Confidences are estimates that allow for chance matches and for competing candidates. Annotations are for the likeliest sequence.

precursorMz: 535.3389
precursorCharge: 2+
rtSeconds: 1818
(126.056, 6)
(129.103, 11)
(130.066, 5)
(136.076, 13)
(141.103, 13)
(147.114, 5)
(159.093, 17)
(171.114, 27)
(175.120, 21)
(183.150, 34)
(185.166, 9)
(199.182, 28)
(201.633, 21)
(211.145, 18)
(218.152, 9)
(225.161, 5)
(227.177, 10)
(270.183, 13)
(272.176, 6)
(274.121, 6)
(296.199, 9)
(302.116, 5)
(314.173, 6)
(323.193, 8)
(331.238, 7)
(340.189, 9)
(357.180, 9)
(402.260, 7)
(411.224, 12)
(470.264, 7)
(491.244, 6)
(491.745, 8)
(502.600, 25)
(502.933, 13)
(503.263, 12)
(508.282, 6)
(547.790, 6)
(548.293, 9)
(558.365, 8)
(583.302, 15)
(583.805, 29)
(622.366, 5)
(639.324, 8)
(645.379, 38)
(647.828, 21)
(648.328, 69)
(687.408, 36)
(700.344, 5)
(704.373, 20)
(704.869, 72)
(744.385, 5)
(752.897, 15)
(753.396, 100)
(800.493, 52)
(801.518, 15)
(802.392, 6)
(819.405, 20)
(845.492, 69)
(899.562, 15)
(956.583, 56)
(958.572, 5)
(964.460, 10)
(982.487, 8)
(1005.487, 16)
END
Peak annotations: [(147.114, "y1"), (218.152, "y2"), (331.238, "y3"), (558.365, "y5"), (687.408, "y6"), (800.493, "y7"), (899.562, "y8"), (956.583, "y9"), (171.114, "b2"), (270.183, "b3"), (129.103, "y1-H2O")]
Proposed sequence: IGVIENLLAK
Assignment confidence: confident
Chemical formula: C49H88N12O14 | Theoretical neutral mass: 1068.6543 Da | Bonds covered: 8 of 9 | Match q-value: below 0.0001 | Source protein: Phosphoglycerate kinase (pgk, A0A8S0WDY2) | Protein's organism: Acididesulfobacillus acetoxydans | Measured neutral mass: 1068.663 Da | Order not shown by the fragments: N6-L7

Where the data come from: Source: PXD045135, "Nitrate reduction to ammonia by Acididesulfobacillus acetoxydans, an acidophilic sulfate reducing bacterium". Sample source (organism): Acididesulfobacillus acetoxydans. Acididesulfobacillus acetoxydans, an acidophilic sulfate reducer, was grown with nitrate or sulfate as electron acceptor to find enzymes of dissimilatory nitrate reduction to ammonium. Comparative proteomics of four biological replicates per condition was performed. Sample conditions: strain: DSM 29876; material: cells; medium: anoxic basal medium with glycerol and yeast extract; time: mid-exponential phase; treatment: nitrate as electron acceptor (20 mM nitrate). The protease here was trypsin. MS2 spectra: HCD, acquired on Orbitrap Exploris 480.